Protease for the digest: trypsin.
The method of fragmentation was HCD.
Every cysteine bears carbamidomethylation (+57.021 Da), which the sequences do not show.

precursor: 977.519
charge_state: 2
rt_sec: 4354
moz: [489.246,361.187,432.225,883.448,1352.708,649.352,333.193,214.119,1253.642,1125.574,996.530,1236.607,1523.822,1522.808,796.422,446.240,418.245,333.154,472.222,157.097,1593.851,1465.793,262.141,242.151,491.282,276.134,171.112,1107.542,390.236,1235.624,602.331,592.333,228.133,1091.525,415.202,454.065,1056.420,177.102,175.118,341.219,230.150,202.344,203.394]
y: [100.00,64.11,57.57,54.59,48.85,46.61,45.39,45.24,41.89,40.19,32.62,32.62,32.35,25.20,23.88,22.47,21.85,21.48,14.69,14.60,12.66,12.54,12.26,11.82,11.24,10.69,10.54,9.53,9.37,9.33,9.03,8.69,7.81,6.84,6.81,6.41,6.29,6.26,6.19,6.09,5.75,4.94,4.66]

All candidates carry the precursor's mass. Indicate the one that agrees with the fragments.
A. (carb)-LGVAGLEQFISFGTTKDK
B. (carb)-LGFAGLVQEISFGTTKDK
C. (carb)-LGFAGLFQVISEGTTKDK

Answer: B
How many b and y ions does each candidate match? 10 for A, 20 for B and 15 for C.

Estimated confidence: 99%
Annotation: y2 = 262.141; y3 = 390.236; y4 = 491.282; y5 = 592.333; y6 = 649.352; y7 = 796.422; y8 = 883.448; y9 = 996.530; y10 = 1125.574; y11 = 1253.642; y12 = 1352.708; y13 = 1465.793; y14 = 1522.808; y15 = 1593.851; b1 = 157.097; b2 = 214.119; b3 = 361.187; b4 = 432.225; b5 = 489.246; b6 = 602.331; y11-H2O = 1235.624; y11-NH3 = 1236.607; a3 = 333.193; internal GL = 171.112; internal VQ = 228.133; internal TK = 230.150; internal AGL = 242.151; internal GFA = 276.134; internal GFAG = 333.154; internal LVQ = 341.219; y14 M+1 = 1523.822